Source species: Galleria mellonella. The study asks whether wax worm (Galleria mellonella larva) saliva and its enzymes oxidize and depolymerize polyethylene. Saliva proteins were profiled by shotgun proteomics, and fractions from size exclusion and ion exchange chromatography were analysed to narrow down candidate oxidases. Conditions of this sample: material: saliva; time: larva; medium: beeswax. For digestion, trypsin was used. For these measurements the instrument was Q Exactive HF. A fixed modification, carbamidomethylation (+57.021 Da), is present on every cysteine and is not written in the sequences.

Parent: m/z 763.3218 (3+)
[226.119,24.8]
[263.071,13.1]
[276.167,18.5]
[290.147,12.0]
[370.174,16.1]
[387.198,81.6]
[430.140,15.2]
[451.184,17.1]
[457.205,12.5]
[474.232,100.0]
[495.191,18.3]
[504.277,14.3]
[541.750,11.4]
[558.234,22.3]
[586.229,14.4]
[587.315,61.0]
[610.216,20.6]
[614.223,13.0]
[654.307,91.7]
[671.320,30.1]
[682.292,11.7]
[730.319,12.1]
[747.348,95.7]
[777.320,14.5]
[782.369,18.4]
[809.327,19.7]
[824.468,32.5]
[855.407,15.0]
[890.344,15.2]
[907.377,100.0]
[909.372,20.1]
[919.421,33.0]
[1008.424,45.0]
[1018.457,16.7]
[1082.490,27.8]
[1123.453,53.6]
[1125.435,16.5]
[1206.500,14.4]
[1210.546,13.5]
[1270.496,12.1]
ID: LKDGPCPSYM[+15.9949]DTCCLSPDR, confident, 99%
PTMs: oxidation on M10 | Formula: C92H146N26O34S4 | Error: +2.5 ppm | Stretches of unproven order: L1-C6, P7-S8, D18-R19
Marked peaks: 263.071 -> internal-M[+15.9949]D, 290.147 -> y2, 370.174 -> y3-NH3, 387.198 -> y3, 430.140 -> internal-DGPC, 457.205 -> y4-NH3, 474.232 -> y4, 495.191 -> internal-PSYM[+15.9949], 587.315 -> y5, 610.216 -> internal-PSYM[+15.9949]D, 671.320 -> b6, 682.292 -> b12-H2O^2, 730.319 -> y6-NH3, 747.348 -> y6, 777.320 -> y13-CH4SO^2, 809.327 -> y13^2, 855.407 -> b8, 890.344 -> y7-NH3, 907.377 -> y7, 1008.424 -> y8, 1018.457 -> b9, 1123.453 -> y9, 1270.496 -> y10